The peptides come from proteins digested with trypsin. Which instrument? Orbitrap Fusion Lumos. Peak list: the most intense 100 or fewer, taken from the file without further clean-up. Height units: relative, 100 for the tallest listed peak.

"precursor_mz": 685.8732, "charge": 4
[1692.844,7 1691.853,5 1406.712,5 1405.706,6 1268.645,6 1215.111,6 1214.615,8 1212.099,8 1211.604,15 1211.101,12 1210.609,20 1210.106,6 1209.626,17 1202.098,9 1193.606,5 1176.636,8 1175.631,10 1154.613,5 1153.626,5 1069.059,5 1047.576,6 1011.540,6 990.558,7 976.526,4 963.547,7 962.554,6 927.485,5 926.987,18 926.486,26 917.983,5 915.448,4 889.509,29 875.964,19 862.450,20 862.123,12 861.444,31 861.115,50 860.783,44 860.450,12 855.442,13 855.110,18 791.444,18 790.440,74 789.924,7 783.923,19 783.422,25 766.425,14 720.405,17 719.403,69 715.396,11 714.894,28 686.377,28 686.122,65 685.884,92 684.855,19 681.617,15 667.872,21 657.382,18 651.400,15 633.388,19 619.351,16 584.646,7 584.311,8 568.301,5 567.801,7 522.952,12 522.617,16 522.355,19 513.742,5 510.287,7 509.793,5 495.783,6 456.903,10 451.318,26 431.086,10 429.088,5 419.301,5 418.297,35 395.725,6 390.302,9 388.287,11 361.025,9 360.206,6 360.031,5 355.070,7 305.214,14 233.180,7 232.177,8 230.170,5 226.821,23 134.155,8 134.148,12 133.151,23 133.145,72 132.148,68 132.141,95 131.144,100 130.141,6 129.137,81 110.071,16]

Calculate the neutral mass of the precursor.
2739.464 Da, the result of (m/z minus 1.00728) times 4.

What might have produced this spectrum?
(tmtpro)-LWDAVTGQHDK(tmtpro)DDQ(deam)AK(tmtpro) (99%)

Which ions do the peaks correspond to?
m/z 110.071: immonium H
m/z 129.137: tag reporter
m/z 130.141: tag reporter
m/z 131.144: tag reporter
m/z 132.141: tag reporter
m/z 132.148: tag reporter
m/z 133.145: tag reporter
m/z 133.151: tag reporter
m/z 134.148: tag reporter
m/z 134.155: tag reporter
m/z 305.214: intact tag
m/z 390.302: a1
m/z 418.297: b1
m/z 419.301: b1 iso1
m/z 451.318: y1
m/z 522.355: y2
m/z 522.617: y8+++
m/z 522.952: y8+++ iso1
m/z 584.311: y10+++
m/z 584.646: y10+++ iso1
m/z 633.388: y3-H2O
m/z 651.400: y3
m/z 657.382: y6++
m/z 681.617: precursor-NH3++++
m/z 714.894: y7++
m/z 715.396: y7++ iso1
m/z 719.403: b3
m/z 720.405: b3 iso1
m/z 766.425: y4
m/z 783.422: y8++
m/z 783.923: y8++ iso1
m/z 790.440: b4
m/z 791.444: b4 iso1
m/z 875.964: y10++
m/z 889.509: b5
m/z 926.486: y11++
m/z 926.987: y11++ iso1
m/z 927.485: y11++ iso2
m/z 962.554: a6
m/z 990.558: b6
m/z 1011.540: y13++
m/z 1047.576: b7
m/z 1069.059: y14++
m/z 1175.631: b8
m/z 1176.636: b8 iso1

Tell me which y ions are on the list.
y1, y2, y3, y4, y6, y7, y8, y10, y11, y13 and y14.

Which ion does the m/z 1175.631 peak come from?
m/z 1175.631 corresponds to b8, i.e. the first 8 residues (LWDAVTGQ), charge 1+.

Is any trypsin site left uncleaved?
1 in total, after K11.

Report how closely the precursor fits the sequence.
Theoretical m/z = 685.8735, thus error = -0.5 ppm.